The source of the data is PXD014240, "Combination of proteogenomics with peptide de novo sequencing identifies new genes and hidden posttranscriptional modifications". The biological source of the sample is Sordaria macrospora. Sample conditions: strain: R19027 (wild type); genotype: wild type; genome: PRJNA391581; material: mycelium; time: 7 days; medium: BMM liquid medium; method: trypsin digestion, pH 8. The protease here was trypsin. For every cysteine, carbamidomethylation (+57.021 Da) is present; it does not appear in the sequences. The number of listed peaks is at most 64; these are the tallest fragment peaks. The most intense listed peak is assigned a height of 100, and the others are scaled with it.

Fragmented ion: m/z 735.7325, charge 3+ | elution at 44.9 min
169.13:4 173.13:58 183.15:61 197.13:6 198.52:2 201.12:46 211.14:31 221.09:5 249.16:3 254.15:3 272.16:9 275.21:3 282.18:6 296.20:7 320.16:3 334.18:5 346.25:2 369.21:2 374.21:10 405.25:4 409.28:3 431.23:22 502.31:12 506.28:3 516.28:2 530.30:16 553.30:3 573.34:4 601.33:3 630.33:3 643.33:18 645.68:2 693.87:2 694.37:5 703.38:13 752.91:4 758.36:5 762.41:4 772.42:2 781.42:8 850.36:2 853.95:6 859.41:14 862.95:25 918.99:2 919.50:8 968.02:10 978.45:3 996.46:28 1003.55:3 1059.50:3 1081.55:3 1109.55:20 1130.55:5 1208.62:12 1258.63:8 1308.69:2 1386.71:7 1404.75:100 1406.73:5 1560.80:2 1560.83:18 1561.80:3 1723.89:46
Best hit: SIAPIYGVPVVLHTDHCAKK
Match confidence: confident
Modified residues: only the fixed ones; Calculated monoisotopic mass: 2204.1776 Da; Mass error: -0.9 ppm; Intensity explained: 80%; Bonds covered: 15 of 19; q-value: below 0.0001; Protein: Fructose-bisphosphate aldolase (SMACR_08213, A0A8S8ZDL3)
Labelled peaks:
275.21 → y2
346.25 → y3
506.28 → y4
643.33 → y5
758.36 → y6
859.41 → y7
996.46 → y8
1109.55 → y9
1208.62 → y10
1404.75 → y12
1560.83 → y14
1723.89 → y15
918.99 → y16^2
201.12 → b2
272.16 → b3
369.21 → b4
978.45 → y8-H2O
693.87 → y12-H2O^2
694.37 → y12-NH3^2
772.42 → y14-NH3^2
853.95 → y15-NH3^2
254.15 → b3-H2O
173.13 → a2
169.13 → internal VP-CO
183.15 → internal PI-CO
197.13 → internal VP
211.14 → internal PI
221.09 → internal YG
282.18 → internal IAP
296.20 → internal VPV
320.16 → internal YGV
334.18 → internal IYG
374.21 → internal PIY
409.28 → internal PVVL
431.23 → internal PIYG
530.30 → internal PIYGV